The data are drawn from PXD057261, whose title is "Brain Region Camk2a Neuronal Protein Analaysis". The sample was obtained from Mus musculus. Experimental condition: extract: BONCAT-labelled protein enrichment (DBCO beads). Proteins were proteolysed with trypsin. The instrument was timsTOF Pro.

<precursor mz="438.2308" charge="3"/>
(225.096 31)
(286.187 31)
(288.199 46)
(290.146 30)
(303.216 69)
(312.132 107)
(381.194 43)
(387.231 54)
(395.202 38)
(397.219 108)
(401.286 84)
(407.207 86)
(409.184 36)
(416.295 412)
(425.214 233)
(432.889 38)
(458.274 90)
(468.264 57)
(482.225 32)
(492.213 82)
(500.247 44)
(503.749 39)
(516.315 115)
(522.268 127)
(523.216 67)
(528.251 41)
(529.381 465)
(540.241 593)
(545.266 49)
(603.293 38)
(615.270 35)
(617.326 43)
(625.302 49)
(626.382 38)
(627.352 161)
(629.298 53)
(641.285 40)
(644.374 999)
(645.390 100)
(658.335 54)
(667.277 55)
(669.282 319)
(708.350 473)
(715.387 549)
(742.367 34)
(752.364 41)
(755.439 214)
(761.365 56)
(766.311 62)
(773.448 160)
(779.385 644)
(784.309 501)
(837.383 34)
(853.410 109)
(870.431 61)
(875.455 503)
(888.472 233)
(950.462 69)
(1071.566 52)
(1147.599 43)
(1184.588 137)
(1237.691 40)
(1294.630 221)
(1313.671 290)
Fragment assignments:
m/z 540.241: b5+
m/z 784.309: b7+
m/z 529.381: y4+
m/z 416.295: y3+
m/z 669.282: b6+
m/z 425.214: b4+
m/z 888.472: y7+
m/z 755.439: y6-H2O+
m/z 773.448: y6+
m/z 397.219: a4+
m/z 312.132: b3+
m/z 407.207: b4-H2O+
m/z 303.216: y2+
m/z 523.216: b5-NH3+
m/z 766.311: b7-H2O+
m/z 387.231: y6++
m/z 641.285: a6+
m/z 225.096: b2-H2O+
m/z 286.187: y2-NH3+
Leading candidate: QNS[Dehydrated]LDEDLIRK - favoured
Neutral mass: 1311.671 Da